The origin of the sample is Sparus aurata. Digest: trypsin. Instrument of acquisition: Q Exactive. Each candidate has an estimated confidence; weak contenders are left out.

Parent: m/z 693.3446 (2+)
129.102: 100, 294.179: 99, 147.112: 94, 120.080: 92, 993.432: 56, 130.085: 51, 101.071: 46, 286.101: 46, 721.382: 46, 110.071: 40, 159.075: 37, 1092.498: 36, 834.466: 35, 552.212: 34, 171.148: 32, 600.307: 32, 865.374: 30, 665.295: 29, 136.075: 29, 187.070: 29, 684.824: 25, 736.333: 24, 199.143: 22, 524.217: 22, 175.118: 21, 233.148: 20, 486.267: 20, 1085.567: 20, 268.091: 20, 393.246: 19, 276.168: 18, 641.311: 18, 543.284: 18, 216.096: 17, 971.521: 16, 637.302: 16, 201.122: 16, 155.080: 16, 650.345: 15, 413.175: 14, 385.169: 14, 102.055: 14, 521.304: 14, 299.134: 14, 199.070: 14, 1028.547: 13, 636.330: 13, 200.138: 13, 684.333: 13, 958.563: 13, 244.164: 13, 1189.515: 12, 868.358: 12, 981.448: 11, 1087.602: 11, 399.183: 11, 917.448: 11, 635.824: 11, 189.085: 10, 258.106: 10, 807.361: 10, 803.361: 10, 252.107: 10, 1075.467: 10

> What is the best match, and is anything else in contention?
DANGGHLAEQVFK (99%)

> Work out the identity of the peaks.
{"y1-H2O": 129.102, "y2": 294.179, "y1": 147.112, "immonium F": 120.080, "b10": 993.432, "y1-NH3": 130.085, "immonium Q": 101.071, "y6": 721.382, "immonium H": 110.071, "a2": 159.075, "b11": 1092.498, "y7": 834.466, "b6": 552.212, "y11²⁺": 600.307, "b9": 865.374, "b7": 665.295, "b2": 187.070, "prec-NH3²⁺": 684.824, "b8": 736.333, "a6": 524.217, "y8²⁺": 486.267, "y10": 1085.567, "y3": 393.246, "y2-H2O": 276.168, "y10²⁺": 543.284, "y8": 971.521, "a7": 637.302, "y5": 650.345, "immonium E": 102.055, "y4": 521.304, "y9": 1028.547, "y12²⁺+i": 636.330, "prec-H2O²⁺": 684.333, "y12²⁺": 635.824, "EQ internal": 258.106, "GGH internal": 252.107, "b11-NH3": 1075.467}